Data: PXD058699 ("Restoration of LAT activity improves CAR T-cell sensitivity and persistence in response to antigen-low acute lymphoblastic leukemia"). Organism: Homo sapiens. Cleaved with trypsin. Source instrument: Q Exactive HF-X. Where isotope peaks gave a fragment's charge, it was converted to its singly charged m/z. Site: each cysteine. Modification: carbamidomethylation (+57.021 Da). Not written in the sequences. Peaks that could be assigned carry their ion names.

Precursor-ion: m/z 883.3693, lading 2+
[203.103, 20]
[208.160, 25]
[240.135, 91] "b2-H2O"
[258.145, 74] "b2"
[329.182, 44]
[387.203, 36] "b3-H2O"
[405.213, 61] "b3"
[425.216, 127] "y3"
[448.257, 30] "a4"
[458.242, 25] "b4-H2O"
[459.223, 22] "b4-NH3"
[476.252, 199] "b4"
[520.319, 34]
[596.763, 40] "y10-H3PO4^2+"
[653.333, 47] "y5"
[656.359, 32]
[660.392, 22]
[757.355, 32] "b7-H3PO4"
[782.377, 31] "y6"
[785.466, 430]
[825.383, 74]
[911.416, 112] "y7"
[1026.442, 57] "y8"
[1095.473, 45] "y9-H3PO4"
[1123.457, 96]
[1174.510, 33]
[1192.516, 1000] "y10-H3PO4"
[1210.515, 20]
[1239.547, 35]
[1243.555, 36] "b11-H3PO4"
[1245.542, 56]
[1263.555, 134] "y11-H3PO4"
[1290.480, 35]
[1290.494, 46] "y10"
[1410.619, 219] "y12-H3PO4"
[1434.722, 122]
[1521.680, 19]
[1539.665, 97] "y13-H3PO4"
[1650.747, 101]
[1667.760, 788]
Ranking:
1. KEFAPS[Phospho]DEELDSYR (0.99)
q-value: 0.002 | From protein: Sperm-associated antigen 7 (SPAG7, O75391) | Taxon: Homo sapiens | Order not fixed by the main ion series: K1-E2, P5-S6, L10-D11, S12-R14